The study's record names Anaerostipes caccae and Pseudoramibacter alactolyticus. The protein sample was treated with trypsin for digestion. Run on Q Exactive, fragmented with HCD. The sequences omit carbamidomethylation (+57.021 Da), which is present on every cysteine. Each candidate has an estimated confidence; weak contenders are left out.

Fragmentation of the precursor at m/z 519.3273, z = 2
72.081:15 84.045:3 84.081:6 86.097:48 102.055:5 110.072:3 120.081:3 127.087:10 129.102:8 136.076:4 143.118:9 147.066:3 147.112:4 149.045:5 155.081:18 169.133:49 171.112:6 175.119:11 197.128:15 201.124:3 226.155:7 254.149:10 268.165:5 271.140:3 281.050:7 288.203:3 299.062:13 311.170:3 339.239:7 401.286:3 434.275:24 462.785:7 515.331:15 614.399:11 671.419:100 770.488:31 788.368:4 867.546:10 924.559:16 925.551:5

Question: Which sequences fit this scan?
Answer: {"LGPVGVNLIR": "very high"}

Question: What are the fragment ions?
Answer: 72.081: V immonium | 86.097: L/I immonium | 127.087: internal GP-CO | 143.118: a2 | 155.081: internal GP | 169.133: internal PV-CO | 171.112: b2 | 175.119: y1 | 197.128: internal PV | 254.149: internal GPV | 268.165: b3 | 271.140: internal GVN | 288.203: y2 | 311.170: internal GPVG | 401.286: y3 | 434.275: y8++ | 462.785: y9++ | 515.331: y4 | 614.399: y5 | 671.419: y6 | 770.488: y7 | 867.546: y8 | 924.559: y9

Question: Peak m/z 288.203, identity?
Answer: m/z 288.203, ion y2, the last 2 residues (IR), charge 1+.

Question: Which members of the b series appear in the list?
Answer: b2 and b3.

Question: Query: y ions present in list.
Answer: y1, y2, y3, y4, y5, y6, y7, y8 and y9.

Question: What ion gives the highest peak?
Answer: m/z: 671.419 | Ion: y6 | Description: the last 6 residues (GVNLIR), charge 1+